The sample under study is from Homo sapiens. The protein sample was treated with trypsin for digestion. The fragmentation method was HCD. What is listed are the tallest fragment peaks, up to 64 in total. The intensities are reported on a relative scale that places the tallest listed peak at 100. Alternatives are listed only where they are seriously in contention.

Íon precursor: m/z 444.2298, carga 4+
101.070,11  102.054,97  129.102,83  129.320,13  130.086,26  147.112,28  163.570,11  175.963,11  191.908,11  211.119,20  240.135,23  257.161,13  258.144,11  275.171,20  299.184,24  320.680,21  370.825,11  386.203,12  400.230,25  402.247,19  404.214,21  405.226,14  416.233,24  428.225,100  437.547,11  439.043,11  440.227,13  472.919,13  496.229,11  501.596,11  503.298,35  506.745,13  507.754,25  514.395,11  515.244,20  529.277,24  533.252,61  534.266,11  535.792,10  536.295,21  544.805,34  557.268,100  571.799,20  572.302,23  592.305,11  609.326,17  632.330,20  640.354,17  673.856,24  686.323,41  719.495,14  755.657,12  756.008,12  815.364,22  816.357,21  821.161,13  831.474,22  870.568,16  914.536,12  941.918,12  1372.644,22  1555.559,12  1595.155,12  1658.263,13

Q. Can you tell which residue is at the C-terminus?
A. That is lysine (K).

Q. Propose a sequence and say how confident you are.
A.
1) ARAEEEEKAKVEEQK	almost certain, 99%

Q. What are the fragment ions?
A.
- 101.07: Q immonium
- 102.05: E immonium
- 129.10: y1-H2O
- 130.09: y1-NH3
- 147.11: y1
- 211.12: b2-NH3
- 257.16: y2-H2O
- 258.14: y2-NH3
- 275.17: y2
- 299.18: b3
- 386.20: y3-H2O
- 400.23: a4
- 404.21: y3
- 416.23: y7++
- 428.23: b4
- 507.75: b9++
- 515.24: y4-H2O
- 529.28: a5
- 533.25: y4
- 535.79: y9-H2O++
- 536.30: y9-NH3++
- 544.81: y9++
- 557.27: b5
- 571.80: b10++
- 572.30: b10++ iso1
- 609.33: y10++
- 632.33: y5
- 673.86: y11++
- 686.32: b6
- 815.36: b7
- 831.47: y7

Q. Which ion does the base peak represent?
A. m/z 557.268 represents b5, namely the first 5 residues (ARAEE), charge 1+.

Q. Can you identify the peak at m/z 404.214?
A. The peak at m/z 404.214 comes from y3, that is, the last 3 residues (EQK), charge 1+.